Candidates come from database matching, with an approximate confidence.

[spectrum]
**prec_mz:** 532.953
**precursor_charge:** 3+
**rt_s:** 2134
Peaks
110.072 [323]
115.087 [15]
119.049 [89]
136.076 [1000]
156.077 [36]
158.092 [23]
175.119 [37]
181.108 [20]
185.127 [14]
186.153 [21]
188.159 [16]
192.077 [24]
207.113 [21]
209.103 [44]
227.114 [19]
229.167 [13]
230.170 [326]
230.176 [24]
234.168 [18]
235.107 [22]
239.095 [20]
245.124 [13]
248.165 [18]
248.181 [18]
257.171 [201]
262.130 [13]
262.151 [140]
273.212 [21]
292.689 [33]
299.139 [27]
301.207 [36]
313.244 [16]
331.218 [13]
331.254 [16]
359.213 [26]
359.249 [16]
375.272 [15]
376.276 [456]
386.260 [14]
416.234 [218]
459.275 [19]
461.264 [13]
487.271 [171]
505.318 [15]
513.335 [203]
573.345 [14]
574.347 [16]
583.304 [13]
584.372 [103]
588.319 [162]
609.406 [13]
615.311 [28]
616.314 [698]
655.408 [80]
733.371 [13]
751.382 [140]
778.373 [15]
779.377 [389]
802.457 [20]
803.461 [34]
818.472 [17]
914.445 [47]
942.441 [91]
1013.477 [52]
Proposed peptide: [TMT6plex]-ADAEYYAAHK[TMT6plex]
ID confidence: 99%
Other contenders: -
Modifications: a TMT 6/10/11-plex tag on the N-terminus and a TMT 6/10/11-plex tag on K10
Calculated mass: 1595.8350 Da
Share of listed intensity explained: 85%
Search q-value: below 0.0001
Source protein: Erlin-1 (ERLIN1, O75477)
Protein positions: 260-269
Protein's organism: Homo sapiens
Precursor neutral mass: 1595.837 Da
Identified fragments: 110.072 = imm(H); 136.076 = imm(Y); 181.108 = int AH-CO; 207.113 = int YA-CO; 209.103 = int AH; 230.170 = tag ion; 235.107 = int YA; 257.171 = y2^2; 273.212 = a1; 292.689 = y3^2; 301.207 = b1; 359.249 = y1-NH3; 376.276 = y1; 416.234 = b2; 459.275 = a3; 487.271 = b3; 513.335 = y2; 584.372 = y3; 588.319 = a4; 616.314 = b4; 655.408 = y4; 751.382 = a5; 779.377 = b5; 818.472 = y5; 914.445 = a6; 942.441 = b6; 1013.477 = b7

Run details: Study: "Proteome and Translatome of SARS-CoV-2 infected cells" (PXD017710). Origin (species): Homo sapiens. Conditions of this sample: run type: fraction series; material: cells; fraction: 2. The proteins had been digested by trypsin. The peptide ions were fragmented by HCD; the mass spectrometer was Q Exactive HF.